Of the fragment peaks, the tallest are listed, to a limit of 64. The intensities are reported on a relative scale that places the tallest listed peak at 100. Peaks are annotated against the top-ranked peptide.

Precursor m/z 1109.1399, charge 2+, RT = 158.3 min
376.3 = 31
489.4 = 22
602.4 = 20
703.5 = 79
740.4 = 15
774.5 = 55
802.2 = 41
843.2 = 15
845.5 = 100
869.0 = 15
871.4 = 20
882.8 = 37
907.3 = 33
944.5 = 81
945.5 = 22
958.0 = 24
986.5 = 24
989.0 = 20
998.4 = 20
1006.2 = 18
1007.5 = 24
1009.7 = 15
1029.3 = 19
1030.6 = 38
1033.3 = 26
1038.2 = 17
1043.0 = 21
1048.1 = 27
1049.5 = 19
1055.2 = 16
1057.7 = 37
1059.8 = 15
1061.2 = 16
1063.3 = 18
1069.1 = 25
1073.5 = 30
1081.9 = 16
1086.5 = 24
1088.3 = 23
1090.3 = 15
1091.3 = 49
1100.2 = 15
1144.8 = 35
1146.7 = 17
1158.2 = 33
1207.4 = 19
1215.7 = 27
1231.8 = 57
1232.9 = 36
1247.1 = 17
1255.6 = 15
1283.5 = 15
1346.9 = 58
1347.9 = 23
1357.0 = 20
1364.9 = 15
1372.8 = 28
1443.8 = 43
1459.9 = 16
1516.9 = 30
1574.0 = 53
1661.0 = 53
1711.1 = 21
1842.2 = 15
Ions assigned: 376.3 [y1+] | 489.4 [y2+] | 602.4 [y3+] | 703.5 [y4+] | 740.4 [b8-H2O+] | 774.5 [y5+] | 845.5 [y6+] | 871.4 [b9+] | 944.5 [y7+ or y17++] | 986.5 [b10+] | 1057.7 [y8+] | 1073.5 [b11+] | 1100.2 [prec-H2O++] | 1144.8 [y9+] | 1231.8 [y10+] | 1232.9 [y10+ M+1] | 1255.6 [b13-H2O+] | 1346.9 [y11+] | 1347.9 [y11+ M+1] | 1372.8 [b14+] | 1443.8 [b15+] | 1459.9 [y12+] | 1516.9 [y13+] | 1574.0 [y14+] | 1661.0 [y15+]
Sequences that fit: {"IGC[Carbamidomethyl]LLSGGLDSSLVAATLLK[TMT6plex]": "99%"}
Precursor mass error: -0.0 ppm
Intensity explained: 53%
Backbone bonds with an ion: 14 of 19
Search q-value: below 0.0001
Organism: Homo sapiens
Precursor neutral mass: 2216.265 Da
Residues the ladder does not order: I1-L5, L13-V14

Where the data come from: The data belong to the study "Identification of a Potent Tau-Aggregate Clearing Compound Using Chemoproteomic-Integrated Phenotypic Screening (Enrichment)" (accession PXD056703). Origin (species): Homo sapiens. Sample conditions: strain: SH-SY5Y; material: cell lysate; extract: streptavidin enrichment of probe-labelled proteins. Enzyme: trypsin. These are CID spectra acquired on Orbitrap Fusion Lumos. Fragment m/z values are accurate only to about 0.5.